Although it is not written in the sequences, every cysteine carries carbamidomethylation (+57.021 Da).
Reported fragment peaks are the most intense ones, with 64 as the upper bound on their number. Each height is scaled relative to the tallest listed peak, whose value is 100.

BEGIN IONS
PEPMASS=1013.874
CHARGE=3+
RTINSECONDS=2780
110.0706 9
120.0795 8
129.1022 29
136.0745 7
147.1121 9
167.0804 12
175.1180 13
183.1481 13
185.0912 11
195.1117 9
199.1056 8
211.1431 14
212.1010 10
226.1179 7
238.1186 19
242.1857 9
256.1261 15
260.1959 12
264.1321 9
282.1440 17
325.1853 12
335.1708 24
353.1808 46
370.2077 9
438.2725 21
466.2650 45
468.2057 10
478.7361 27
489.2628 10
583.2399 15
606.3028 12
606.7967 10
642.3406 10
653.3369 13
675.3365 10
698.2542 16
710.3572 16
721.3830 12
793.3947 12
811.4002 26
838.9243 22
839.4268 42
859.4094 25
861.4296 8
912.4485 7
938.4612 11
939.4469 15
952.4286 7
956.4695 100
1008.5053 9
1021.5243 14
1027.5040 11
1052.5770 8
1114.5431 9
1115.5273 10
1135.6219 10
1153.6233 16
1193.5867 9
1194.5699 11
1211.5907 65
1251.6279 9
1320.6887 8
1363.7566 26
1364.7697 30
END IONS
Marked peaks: 147.11 [y1 +K] | 260.20 [y2 +L] | 489.26 [y4 +DN] | 675.34 [y6 +AD] | 859.41 [y8 +PS] | 956.47 [y9 +P] | 478.74 [y9 2+] | 1027.50 [y10 +A] | 1114.54 [y11 +S] | 1211.59 [y12 +P] | 606.30 [y12 2+] | 838.92 [y17 2+] | 242.19 [b2 +LK] | 1052.58 [b9] | 1153.62 [b10 +T] | 1363.76 [b12 +PL] | 129.10 [y1-H2O] | 938.46 [y9-H2O] | 939.45 [y9-NH3] | 1193.59 [y12-H2O] | 1194.57 [y12-NH3] | 325.19 [b6-NH3 2+] | 1135.62 [b10-H2O] | 167.08 [internal-PS-H2O] | 183.15 [internal-PL-CO] | 185.09 [internal-PS] | 195.11 [internal-PP] | 199.11 [internal-TP] | 211.14 [internal-PL] | 238.12 [internal-PSA-H2O] | 256.13 [internal-PSA] | 264.13 [internal-PPS-H2O] | 282.14 [internal-PPS] | 353.18 [internal-PPSA] | 466.27 [internal-PPSAL] | 468.21 [internal-PPSAD] | 839.43 [y17 2+ M+1] | 1364.77 [b12 M+1]
Top candidate: LKTPPECLLTPLPPSALPSAPPSADDNLK 0.90
PTMs: only the fixed ones
Elemental formula: C136H223N33O43S
Monoisotopic mass: 3038.5998 Da
Bonds covered: 13 of 28

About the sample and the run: The sample: run type: standard. Fragmentation technique: HCD. Sample: chemically synthesised peptides.